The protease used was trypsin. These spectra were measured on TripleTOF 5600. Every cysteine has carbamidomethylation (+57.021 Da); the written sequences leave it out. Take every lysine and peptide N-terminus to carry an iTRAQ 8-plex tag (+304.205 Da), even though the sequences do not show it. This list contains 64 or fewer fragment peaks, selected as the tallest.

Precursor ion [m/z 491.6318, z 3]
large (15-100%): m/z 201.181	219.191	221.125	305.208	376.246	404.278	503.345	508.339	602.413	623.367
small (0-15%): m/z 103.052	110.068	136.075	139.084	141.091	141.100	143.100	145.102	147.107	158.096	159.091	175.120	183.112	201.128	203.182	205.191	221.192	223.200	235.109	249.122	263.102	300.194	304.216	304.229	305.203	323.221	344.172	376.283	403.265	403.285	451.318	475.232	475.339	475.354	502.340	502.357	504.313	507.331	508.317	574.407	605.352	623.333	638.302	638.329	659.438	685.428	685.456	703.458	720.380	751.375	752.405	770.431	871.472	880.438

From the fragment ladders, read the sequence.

Precursor neutral mass is 1471.874 Da (m/z 491.6318, charge state 3+).

y ladder (C-terminus first), start = water + proton (19.018):
y1 451.318: +432.300 = K(+304.21)
y2 508.339: +57.021 = G
y3 623.367: +115.028 = D
y4 770.431: +147.064 = F
y5 871.472: +101.041 = T
Beyond the last y ion, up to the whole peptide (MH+): 601.41 = an unread stretch

Reading from the N-terminal end, the b series starts at a proton (1.007):
b1 404.278: +403.271 = V with the terminal +304.21
b2 503.345: +99.067 = V
b3 602.413: +99.068 = V
b4 703.458: +101.045 = T

Calculated mass 1471.886 Da; matched peptide VVVTFDGK.

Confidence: secure
Annotation:
- int(TF-CO), 221.13
- int(TF), 249.12
- int(FD), 263.10
- cleaved tag, 305.21
- a1, 376.28
- b1, 404.28
- y1, 451.32
- a2, 475.35
- b2, 503.35
- y2, 508.34
- a3, 574.41
- b3, 602.41
- y3-H2O, 605.35
- y3, 623.37
- b4-H2O, 685.46
- b4, 703.46
- y4-H2O, 752.41
- y4, 770.43
- y5, 871.47